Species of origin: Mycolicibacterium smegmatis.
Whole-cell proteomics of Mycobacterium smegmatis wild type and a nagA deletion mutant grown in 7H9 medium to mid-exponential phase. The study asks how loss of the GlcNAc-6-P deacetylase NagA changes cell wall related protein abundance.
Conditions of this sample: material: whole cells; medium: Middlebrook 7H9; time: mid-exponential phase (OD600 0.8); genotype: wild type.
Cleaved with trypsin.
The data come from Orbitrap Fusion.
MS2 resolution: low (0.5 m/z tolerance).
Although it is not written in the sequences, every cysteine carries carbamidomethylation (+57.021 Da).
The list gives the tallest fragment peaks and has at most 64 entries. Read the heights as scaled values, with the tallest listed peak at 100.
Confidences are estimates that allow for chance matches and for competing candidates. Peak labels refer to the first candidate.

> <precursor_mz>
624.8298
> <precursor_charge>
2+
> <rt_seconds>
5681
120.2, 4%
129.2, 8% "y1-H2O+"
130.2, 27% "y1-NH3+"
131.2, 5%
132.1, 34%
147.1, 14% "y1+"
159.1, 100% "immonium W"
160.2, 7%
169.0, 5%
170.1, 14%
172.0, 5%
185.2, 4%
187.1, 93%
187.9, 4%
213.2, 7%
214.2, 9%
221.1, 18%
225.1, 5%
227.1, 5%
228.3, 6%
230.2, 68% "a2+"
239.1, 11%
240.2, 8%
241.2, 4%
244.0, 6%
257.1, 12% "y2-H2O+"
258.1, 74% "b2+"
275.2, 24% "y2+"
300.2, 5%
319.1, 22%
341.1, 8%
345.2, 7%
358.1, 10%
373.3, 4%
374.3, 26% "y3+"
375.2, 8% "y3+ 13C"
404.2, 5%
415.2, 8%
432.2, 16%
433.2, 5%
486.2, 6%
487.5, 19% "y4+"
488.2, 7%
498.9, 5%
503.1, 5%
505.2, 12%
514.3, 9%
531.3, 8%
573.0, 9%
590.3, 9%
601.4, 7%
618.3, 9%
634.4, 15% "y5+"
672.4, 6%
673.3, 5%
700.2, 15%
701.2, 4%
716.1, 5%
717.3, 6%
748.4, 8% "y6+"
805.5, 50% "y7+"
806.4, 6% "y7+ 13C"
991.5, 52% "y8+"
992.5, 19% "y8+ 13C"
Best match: AWWGNFLVQK
Posterior probability: 95%
Next best: none found
Formula: C62H85N15O13 | Cleavages seen: 8 of 9